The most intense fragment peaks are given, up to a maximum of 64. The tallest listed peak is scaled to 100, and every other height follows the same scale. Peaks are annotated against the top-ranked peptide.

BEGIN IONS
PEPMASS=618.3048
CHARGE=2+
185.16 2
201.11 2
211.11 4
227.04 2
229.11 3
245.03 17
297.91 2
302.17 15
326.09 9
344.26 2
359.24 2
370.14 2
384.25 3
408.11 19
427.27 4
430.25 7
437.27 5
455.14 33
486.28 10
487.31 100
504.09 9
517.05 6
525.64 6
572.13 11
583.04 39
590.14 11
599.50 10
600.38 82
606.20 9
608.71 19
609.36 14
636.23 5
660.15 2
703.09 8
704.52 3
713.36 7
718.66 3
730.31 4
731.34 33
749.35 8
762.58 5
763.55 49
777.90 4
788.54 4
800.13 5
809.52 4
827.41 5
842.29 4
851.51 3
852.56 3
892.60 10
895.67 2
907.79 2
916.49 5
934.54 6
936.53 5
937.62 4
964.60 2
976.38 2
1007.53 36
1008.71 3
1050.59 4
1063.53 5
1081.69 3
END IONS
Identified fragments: 201.11 [a2], 211.11 [b2-H2O], 229.11 [b2], 302.17 [y2], 326.09 [b3-H2O], 344.26 [b3], 430.25 [y3], 455.14 [b4-H2O], 487.31 [y4], 504.09 [y8++], 600.38 [y5], 609.36 [precursor-H2O++], 636.23 [b5], 731.34 [b6-H2O], 749.35 [b6], 763.55 [y6], 892.60 [y7], 916.49 [b8-H2O], 934.54 [b8], 1007.53 [y8], 1008.71 [y8 isotope], 1063.53 [b9-H2O]
Rank 1: EVDEYIGQFK[+8.0142] (0.99)
PTMs: a heavy SILAC label on K10; Theoretical neutral mass: 1234.5961 Da; Error: -0.9 ppm; Bond coverage: 7 of 9; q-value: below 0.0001; Taxon: Staphylococcus aureus; Precursor neutral mass: 1234.595 Da

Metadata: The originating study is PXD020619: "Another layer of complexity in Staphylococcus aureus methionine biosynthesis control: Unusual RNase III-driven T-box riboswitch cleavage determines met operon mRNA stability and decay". Source organism: Staphylococcus aureus subsp. aureus str. Newman. Sample conditions: strain: Newman; material: cells; medium: chemically defined medium without methionine; treatment: methionine addition after methionine deprivation; dose: 10 mM methionine. Protease: trypsin. Fragments were measured at unit resolution, so match them within 0.5 m/z.